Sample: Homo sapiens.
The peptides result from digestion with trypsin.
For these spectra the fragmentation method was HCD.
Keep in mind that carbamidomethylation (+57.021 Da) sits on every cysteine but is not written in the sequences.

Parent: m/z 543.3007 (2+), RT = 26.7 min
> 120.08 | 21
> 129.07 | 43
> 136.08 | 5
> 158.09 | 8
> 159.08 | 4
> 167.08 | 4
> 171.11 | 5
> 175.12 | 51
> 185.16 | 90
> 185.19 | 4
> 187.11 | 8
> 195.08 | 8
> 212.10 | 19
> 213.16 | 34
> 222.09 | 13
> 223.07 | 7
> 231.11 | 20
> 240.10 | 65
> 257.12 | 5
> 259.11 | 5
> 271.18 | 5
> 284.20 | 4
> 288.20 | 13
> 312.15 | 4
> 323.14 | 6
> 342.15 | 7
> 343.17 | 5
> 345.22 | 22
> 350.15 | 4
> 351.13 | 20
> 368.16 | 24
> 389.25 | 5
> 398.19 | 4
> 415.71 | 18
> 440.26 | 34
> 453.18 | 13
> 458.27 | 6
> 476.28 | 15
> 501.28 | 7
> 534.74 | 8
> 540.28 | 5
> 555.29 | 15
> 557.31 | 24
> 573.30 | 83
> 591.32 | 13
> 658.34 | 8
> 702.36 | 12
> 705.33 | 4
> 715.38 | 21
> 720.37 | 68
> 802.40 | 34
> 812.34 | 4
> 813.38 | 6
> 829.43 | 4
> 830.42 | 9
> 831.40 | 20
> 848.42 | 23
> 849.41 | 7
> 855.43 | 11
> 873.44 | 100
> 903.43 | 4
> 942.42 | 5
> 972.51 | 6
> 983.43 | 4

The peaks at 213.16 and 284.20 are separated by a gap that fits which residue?
The distance between the peaks is 71.04, which fits the residue mass of alanine (A), 71.04.

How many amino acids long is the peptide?
Its length is 11 residues.

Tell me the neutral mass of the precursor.
The calculation (m/z − 1.00728) × 2 returns 1084.587 Da.

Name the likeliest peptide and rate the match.
LVASGTPDVAR
Match confidence: confident

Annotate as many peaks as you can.
  158.09 y1-NH3
  175.12 y1
  185.16 a2
  213.16 b2
  284.20 b3
  312.15 internal PDV
  345.22 y3
  540.28 y5-NH3
  557.31 y5
  715.38 y7
  802.40 y8
  855.43 y9-H2O
  873.44 y9
  972.51 y10

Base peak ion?
m/z 873.44 is identified as y9, representing the last 9 residues (ASGTPDVAR), charge 1+.

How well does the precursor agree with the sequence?
The mass error is -0.8 ppm, as the calculated m/z is 543.3011.

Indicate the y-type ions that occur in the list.
y1, y3, y5, y7, y8, y9 and y10.

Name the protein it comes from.
Glutathione hydrolase 6 (GGT6, Q6P531), residues 418 to 428.